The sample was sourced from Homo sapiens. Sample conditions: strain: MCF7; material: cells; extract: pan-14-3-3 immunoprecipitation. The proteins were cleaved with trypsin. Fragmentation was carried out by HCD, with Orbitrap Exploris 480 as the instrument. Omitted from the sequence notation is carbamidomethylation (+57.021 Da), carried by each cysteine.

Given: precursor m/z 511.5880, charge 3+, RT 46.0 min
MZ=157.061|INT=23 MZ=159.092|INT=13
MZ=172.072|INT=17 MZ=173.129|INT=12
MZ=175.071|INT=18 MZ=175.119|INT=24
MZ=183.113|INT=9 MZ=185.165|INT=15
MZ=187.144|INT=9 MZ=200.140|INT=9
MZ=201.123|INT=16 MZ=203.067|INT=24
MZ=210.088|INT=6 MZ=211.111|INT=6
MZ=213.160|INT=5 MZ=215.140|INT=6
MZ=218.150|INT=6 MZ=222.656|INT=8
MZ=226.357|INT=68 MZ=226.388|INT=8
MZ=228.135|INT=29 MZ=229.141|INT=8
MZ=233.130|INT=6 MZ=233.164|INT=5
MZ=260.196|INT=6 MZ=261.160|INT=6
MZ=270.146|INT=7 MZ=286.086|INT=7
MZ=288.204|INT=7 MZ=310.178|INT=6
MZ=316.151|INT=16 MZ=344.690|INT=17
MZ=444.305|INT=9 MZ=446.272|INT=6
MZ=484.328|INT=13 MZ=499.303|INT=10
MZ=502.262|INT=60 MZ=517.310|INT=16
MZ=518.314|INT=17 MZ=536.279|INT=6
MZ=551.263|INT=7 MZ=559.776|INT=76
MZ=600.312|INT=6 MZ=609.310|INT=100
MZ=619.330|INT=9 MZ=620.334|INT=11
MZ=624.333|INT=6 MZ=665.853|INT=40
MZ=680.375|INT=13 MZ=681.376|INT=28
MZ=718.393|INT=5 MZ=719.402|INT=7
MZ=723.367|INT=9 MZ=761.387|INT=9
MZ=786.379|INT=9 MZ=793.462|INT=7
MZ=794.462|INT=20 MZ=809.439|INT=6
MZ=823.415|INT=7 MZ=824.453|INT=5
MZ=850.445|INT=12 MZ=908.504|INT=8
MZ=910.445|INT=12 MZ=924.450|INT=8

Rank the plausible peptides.
SDIVDSLDEDRLR (confidence 99%)

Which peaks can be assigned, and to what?
173.129  SL-CO internal
175.071  a2
175.119  y1
183.113  SL-H2O internal
185.165  IV-CO internal
201.123  SL internal
203.067  b2
213.160  IV internal
222.656  y3^2+
288.204  y2
316.151  b3
344.690  y5^2+
444.305  y3
502.262  y8^2+
551.263  y9-NH3^2+
559.776  y9^2+
609.310  y10^2+
665.853  y11^2+
723.367  y12^2+
786.379  y6-NH3
Another precursor seems to contribute: LNLYAASLR (2+, m/z 510.80): b2 228.135, y4 446.272, y5 517.310, y6 680.375, y7 793.462